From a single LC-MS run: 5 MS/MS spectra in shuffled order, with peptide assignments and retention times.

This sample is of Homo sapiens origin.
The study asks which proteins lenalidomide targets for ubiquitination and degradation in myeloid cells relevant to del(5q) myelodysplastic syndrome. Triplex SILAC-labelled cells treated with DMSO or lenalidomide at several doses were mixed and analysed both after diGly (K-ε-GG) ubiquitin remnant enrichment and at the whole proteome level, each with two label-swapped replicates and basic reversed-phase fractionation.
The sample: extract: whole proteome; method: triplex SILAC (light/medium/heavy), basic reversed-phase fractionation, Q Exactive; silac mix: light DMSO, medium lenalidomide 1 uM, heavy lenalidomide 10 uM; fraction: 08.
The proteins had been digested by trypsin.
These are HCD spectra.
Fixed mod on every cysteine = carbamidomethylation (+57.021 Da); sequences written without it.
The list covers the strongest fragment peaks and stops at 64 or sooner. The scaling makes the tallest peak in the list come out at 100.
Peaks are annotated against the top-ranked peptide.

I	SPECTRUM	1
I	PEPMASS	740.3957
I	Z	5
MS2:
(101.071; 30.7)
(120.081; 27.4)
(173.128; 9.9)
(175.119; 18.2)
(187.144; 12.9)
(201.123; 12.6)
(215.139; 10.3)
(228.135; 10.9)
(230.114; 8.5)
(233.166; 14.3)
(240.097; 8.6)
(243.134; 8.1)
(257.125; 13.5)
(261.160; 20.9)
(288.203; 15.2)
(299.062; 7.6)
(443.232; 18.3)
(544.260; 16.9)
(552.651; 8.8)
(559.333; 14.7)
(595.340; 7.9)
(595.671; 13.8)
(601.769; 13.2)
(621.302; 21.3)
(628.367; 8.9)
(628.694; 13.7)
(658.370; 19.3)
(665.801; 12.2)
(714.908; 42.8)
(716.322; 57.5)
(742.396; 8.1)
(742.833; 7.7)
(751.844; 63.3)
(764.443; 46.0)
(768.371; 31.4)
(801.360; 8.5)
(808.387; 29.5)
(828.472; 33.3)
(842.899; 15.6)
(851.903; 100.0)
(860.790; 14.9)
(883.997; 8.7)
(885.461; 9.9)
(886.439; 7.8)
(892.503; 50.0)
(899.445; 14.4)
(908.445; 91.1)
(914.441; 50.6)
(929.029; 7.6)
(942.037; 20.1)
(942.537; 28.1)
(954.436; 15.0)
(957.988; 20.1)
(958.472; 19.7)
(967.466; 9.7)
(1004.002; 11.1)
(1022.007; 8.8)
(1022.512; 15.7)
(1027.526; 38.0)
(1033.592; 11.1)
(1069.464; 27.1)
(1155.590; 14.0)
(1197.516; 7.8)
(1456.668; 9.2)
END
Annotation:
851.903  y15++
908.445  y16++
751.844  y13++
716.322  y12++
892.503  b15++
764.443  b13++
714.908  b12++
828.472  b14++
101.071  Q immonium
808.387  y14++
942.537  b16++ isotope
120.081  F immonium
261.160  b2
957.988  y17++
942.037  b16++
658.370  b11++
443.232  y7++
175.119  y1
544.260  y9++
1022.512  y18++ isotope
842.899  y15-H2O++
559.333  y4
899.445  y16-H2O++
233.166  a2
595.671  b15+++ isotope
257.125  int(QQ)
601.769  y10++
201.123  int(LS)
665.801  y11++
1033.592  b18-NH3++
228.135  int(VQ)
215.139  int(EL-CO)
173.128  int(LS-CO)
885.461  y7
628.367  b16+++
552.651  b14+++
1022.007  y18++
883.997  b15-NH3++
230.114  int(TQ)
243.134  int(EL)
595.340  b15+++
742.833  y13-H2O++
Putative IDs:
- LFLKKPTETQELVQQVLSLATQDSDNPDLRDR, probability 99%
Retention time: 91.2 min

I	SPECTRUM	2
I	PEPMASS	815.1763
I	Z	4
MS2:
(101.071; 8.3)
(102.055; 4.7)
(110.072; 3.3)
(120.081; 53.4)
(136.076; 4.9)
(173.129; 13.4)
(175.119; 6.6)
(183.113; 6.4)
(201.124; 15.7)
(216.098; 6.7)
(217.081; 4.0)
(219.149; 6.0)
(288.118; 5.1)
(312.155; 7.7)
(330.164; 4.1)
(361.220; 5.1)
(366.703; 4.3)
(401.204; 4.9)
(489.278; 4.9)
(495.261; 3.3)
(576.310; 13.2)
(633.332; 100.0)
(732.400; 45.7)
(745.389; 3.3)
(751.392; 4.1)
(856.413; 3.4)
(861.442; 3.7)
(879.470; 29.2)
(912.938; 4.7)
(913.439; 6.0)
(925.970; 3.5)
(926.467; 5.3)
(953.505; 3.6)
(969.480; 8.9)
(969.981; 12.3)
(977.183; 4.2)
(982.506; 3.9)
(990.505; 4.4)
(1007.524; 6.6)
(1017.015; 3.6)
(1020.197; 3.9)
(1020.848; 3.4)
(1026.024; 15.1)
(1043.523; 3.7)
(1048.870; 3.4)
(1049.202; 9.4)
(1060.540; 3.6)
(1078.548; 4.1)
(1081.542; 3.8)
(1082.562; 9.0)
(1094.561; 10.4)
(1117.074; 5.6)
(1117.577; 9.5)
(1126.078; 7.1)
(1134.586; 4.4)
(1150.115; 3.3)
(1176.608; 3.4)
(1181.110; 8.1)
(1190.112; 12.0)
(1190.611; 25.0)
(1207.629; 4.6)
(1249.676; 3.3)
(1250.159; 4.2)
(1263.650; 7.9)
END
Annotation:
633.332  y6
120.081  F immonium
732.400  y7
879.470  y8
1190.611  y11-NH3
201.124  b2
1026.024  b19++
173.129  a2
576.310  y5
969.981  b18++ isotope
1190.112  b22++
1094.561  y10
1117.577  b21-NH3++
1049.202  y29+++ isotope
1082.562  b20++
969.480  b18++
101.071  Q immonium
1181.110  b22-H2O++
1263.650  b23++
312.155  b3-H2O
1126.078  b21++
216.098  int(QS)
1007.524  y9
175.119  y1
183.113  b2-H2O
913.439  b17++ isotope
1117.074  b21-H2O++
288.118  int(SEA)
361.220  y3
401.204  b4
489.278  y4
102.055  E immonium
912.938  b17++
990.505  y9-NH3
366.703  y7++
330.164  b3
217.081  int(SE)
1017.015  b19-H2O++
1048.870  y29+++
110.072  H immonium
495.261  y9-H2O++
Putative IDs:
- ISEACSLAQQSGDHRLALLLSQFVGSQSVR, probability 99%
Retention time: 88.1 min

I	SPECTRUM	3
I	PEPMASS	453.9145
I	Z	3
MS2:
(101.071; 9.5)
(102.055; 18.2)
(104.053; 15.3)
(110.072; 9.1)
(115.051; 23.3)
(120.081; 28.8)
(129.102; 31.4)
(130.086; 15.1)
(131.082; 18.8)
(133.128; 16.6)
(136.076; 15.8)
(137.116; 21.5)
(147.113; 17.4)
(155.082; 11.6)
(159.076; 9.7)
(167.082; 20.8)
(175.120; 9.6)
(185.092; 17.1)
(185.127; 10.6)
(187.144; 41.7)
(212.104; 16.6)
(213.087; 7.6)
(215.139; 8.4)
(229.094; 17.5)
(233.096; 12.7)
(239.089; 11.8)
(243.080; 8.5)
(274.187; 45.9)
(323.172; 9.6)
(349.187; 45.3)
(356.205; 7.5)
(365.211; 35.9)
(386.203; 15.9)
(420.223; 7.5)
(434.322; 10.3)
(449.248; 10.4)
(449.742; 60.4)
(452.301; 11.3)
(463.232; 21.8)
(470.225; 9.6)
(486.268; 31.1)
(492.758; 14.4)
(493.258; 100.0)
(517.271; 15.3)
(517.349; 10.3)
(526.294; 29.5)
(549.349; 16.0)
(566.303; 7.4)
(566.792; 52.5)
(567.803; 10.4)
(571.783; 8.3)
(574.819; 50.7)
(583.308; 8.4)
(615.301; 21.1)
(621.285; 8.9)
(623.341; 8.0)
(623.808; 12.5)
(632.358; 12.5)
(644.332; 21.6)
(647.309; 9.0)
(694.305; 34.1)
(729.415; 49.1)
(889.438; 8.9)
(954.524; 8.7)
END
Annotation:
574.819  y11++
729.415  y6
349.187  int(GPPP)
365.211  y6++
129.102  y1-H2O
526.294  y10++
115.051  b2
463.232  b6
102.055  E immonium
147.113  y1
212.104  b3
130.086  y1-NH3
632.358  y5
470.225  int(PDEK)
323.172  int(PGPA)
954.524  y9
583.308  int(PDEKI)
623.341  y12++
356.205  y6-H2O++
420.223  int(PPGPA)
566.303  y11-NH3++
Putative IDs:
- GGPPPGPAPDEKIK, probability 99%
Retention time: 24.3 min

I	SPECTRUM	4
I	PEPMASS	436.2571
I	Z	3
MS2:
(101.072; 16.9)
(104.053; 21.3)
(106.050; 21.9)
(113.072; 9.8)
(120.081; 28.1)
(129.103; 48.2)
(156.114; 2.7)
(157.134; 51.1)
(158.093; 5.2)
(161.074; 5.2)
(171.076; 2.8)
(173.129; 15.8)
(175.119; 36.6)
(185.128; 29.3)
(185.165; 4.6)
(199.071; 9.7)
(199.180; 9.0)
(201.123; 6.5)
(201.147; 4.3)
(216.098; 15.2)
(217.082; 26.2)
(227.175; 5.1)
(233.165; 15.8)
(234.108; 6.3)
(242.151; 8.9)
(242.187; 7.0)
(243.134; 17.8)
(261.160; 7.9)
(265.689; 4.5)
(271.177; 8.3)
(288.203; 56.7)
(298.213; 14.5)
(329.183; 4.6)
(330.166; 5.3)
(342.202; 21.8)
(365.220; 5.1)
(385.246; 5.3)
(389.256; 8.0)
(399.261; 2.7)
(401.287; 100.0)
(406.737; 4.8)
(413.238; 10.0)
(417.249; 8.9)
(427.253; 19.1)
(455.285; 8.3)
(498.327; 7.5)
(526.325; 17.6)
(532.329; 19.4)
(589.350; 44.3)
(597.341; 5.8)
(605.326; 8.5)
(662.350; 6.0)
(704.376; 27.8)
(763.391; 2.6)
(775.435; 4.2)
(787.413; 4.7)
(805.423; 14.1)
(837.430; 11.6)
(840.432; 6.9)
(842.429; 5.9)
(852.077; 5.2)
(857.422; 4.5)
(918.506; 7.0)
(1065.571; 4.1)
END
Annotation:
401.287  y3
288.203  y2
589.350  y5
175.119  y1
120.081  F immonium
704.376  y6
217.082  int(TD)
104.053  M immonium
532.329  y4
233.165  int(FL-CO)
805.423  y7
199.071  int(TD-H2O)
199.180  int(LL-CO)
271.177  y2-NH3
389.256  b3
261.160  int(FL)
918.506  y8
242.187  b2
597.341  y10++
330.166  int(LTD)
158.093  y1-NH3
227.175  int(LL)
787.413  y7-H2O
201.147  y3++
775.435  b7
1065.571  y9
Putative IDs:
- IKFLTDGMLLR, probability 99%
Retention time: 69.8 min

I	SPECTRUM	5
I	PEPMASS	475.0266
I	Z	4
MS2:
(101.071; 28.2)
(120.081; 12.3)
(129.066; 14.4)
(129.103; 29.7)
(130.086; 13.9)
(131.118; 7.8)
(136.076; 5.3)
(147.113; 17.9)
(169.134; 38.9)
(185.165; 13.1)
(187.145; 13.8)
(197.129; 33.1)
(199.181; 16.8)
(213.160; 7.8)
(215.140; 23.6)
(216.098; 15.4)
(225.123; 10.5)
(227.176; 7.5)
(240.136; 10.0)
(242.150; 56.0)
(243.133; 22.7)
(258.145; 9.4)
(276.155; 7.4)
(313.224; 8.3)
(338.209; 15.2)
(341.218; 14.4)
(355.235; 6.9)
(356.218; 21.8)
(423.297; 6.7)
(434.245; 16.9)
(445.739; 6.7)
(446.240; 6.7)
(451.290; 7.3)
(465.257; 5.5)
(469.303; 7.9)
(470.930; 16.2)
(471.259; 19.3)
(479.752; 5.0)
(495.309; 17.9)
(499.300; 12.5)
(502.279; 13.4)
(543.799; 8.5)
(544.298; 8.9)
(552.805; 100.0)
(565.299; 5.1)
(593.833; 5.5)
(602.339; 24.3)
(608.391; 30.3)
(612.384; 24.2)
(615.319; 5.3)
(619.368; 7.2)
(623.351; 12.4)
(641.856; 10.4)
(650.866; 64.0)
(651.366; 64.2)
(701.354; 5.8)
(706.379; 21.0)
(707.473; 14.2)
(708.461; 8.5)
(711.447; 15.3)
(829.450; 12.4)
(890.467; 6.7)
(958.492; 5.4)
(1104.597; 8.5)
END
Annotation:
552.805  y9++
651.366  y11++ isotope
650.866  y11++
242.150  int(LQ)
169.134  int(PV-CO)
197.129  int(PV)
129.103  y1-H2O
101.071  Q immonium
602.339  y10++
215.140  a2
243.133  b2
356.218  b3
706.379  y12-NH3++
147.113  y1
434.245  y11+++
199.181  int(LL-CO)
338.209  b3-H2O
130.086  y1-NH3
502.279  y8++
225.123  b2-H2O
641.856  y11-H2O++
258.145  y2-H2O
544.298  y9-NH3++
1104.597  y9
543.799  y9-H2O++
469.303  b4
227.176  int(LL)
276.155  y2
451.290  b4-H2O
355.235  int(LLQ)
890.467  y7
446.240  y7++ isotope
445.739  y7++
593.833  y10-NH3++
Putative IDs:
- ELLLQPVTISRNEKEK, probability 99%
Retention time: 48.9 min